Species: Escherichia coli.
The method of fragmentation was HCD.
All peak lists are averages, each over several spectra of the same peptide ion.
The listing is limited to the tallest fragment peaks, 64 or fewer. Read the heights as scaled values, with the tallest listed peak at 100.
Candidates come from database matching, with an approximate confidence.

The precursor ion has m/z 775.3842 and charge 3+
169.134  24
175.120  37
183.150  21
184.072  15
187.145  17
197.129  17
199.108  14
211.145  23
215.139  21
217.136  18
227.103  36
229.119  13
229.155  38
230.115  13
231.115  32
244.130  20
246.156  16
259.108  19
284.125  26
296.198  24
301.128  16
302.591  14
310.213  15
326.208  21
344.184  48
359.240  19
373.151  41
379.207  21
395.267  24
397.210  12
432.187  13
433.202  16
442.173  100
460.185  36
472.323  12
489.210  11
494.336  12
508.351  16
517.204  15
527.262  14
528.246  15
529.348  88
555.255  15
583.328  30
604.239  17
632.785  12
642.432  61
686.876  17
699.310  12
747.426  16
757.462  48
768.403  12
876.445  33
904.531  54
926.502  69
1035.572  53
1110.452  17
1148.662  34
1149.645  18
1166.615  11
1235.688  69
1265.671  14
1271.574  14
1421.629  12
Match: Q[Gln->pyro-Glu]FNSITDYHSLMFDLGIIAR (very high)
Molecular formula: C106H158N26O31S
Bond coverage: 17 of 19
Source protein: Chromosome partition protein MukB (mukB, P22523)
Residues: 167-186
Stretches of unproven order: Q1-F2, T6-D7
Interpreted peaks:
* 175.120 = y1
* 187.145 = int(IT-CO)
* 197.129 = int(IT-H2O)
* 215.139 = int(IT)
* 229.119 = int(DL)
* 231.115 = a2
* 246.156 = y2
* 259.108 = b2
* 301.128 = int(YH)
* 359.240 = y3
* 373.151 = b3
* 432.187 = a4
* 442.173 = b4-H2O
* 460.185 = b4
* 472.323 = y4
* 517.204 = int(TDYH)
* 529.348 = y5
* 555.255 = b5-H2O
* 642.432 = y6
* 686.876 = y12++
* 757.462 = y7
* 768.403 = y13++
* 876.445 = y15++
* 904.531 = y8
* 1035.572 = y9
* 1148.662 = y10
* 1235.688 = y11
* 1271.574 = b11-H2O